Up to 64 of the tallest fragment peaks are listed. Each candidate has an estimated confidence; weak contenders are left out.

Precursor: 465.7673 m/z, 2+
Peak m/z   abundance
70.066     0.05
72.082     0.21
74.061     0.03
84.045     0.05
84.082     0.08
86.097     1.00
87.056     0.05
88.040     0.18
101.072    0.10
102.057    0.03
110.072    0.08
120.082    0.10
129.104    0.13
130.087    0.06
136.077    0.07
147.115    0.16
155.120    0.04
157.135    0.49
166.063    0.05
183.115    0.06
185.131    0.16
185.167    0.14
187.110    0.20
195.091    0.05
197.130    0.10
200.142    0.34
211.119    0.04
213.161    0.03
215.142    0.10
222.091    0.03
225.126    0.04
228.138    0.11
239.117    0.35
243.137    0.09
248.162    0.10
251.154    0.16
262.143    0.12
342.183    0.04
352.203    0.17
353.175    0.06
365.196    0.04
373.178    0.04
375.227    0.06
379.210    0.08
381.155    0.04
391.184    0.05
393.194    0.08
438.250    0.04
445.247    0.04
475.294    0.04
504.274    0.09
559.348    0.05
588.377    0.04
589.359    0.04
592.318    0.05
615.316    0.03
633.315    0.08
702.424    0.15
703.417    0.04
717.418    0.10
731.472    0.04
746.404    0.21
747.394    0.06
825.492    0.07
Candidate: LALEEDLK (prob. 85%)
Monoisotopic mass: 929.5070 Da
Explained intensity: 41%
Protein match: Neurofibromin (NF1, P21359)
Location: 1731-1738
Taxon: Homo sapiens
Measured neutral mass: 929.520 Da
Peak annotations:
- 84.045: immonium E-H2O
- 84.082: immonium K-NH3
- 86.097: immonium L/I
- 88.040: immonium D
- 102.057: immonium E
- 129.104: y1-H2O
- 130.087: y1-NH3
- 147.115: y1
- 157.135: a2
- 185.131: b2
- 365.196: y6-NH3^2
- 375.227: y3
- 504.274: y4
- 615.316: y5-H2O
- 633.315: y5
- 746.404: y6

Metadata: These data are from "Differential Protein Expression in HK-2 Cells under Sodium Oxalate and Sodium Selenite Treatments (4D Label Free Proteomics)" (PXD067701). Sampled organism(s): Homo sapiens. Sample details: strain: HK-2; material: cells. The enzyme used for digestion was trypsin. Setup: Q Exactive, HCD.